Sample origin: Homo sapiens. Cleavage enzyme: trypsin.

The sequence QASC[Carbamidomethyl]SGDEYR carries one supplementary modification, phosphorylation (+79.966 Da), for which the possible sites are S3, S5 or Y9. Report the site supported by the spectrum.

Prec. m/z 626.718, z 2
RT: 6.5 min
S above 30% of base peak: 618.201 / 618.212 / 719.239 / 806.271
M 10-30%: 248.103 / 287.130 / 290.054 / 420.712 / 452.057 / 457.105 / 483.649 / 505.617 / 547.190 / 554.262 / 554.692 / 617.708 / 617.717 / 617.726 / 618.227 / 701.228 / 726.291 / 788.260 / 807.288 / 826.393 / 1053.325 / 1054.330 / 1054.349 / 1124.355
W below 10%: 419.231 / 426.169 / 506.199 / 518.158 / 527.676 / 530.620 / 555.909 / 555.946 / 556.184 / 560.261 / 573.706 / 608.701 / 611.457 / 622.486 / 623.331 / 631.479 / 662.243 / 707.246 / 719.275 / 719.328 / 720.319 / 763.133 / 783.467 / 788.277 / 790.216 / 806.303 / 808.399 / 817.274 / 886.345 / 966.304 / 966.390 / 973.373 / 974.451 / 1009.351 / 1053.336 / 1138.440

The site that agrees with y3 at 547.190 and y5 at 719.239 is Y9 and not S5. Y9 accounts for y3 at 547.190, y5 at 719.239 and y6 at 806.271, which S3 cannot do. The modification is on Y9: QASC[Carbamidomethyl]SGDEY[Phospho]R.

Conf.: secure
What each peak is:
* 287.130 = b3
* 483.649 = y7²⁺
* 518.158 = y8-H2O²⁺
* 547.190 = y3
* 617.717 = parent-H2O²⁺
* 618.201 = parent-NH3²⁺
* 701.228 = y5-H2O
* 719.239 = y5
* 788.260 = y6-H2O
* 806.271 = y6
* 817.274 = b8-H2O
* 966.304 = y7
* 1053.336 = y8
* 1124.355 = y9